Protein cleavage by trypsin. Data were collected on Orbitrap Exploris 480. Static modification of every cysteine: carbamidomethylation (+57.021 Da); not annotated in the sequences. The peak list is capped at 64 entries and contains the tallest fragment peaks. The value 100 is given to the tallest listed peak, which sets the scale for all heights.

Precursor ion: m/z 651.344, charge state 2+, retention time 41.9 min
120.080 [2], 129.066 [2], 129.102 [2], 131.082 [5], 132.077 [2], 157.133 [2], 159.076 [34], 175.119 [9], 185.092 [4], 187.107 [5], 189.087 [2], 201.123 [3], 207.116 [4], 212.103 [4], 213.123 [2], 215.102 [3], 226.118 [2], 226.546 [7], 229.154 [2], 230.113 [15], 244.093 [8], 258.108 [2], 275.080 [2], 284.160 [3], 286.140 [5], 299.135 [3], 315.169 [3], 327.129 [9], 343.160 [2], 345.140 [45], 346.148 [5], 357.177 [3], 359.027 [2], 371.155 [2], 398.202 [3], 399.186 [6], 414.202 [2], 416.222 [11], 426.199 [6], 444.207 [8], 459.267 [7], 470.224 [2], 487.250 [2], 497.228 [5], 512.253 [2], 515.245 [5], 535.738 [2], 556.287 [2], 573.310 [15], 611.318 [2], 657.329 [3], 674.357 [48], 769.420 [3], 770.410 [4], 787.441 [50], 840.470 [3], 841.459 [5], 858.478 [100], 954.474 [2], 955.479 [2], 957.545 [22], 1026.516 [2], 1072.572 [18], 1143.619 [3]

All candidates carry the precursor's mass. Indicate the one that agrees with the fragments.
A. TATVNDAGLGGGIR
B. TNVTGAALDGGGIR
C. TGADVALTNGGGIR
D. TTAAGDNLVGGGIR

Pick C, TGADVALTNGGGIR. Per candidate, the matched b and y ions number 3 for A, 4 for B, 14 for C and 2 for D.

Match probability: 99%
Fragment matches: 175.119 y1, 459.267 y5, 573.310 y6, 674.357 y7, 787.441 y8, 858.478 y9, 957.545 y10, 1072.572 y11, 1143.619 y12, 159.076 b2, 230.113 b3, 345.140 b4, 444.207 b5, 515.245 b6, 556.287 y6-NH3, 657.329 y7-NH3, 770.410 y8-NH3, 840.470 y9-H2O, 841.459 y9-NH3, 212.103 b3-H2O, 327.129 b4-H2O, 426.199 b5-H2O, 131.082 a2, 487.250 a6, 129.066 internal-GA, 187.107 internal-DV-CO, 215.102 internal-DV, 244.093 internal-GAD, 286.140 internal-ADV, 343.160 internal-GADV, 357.177 internal-ADVA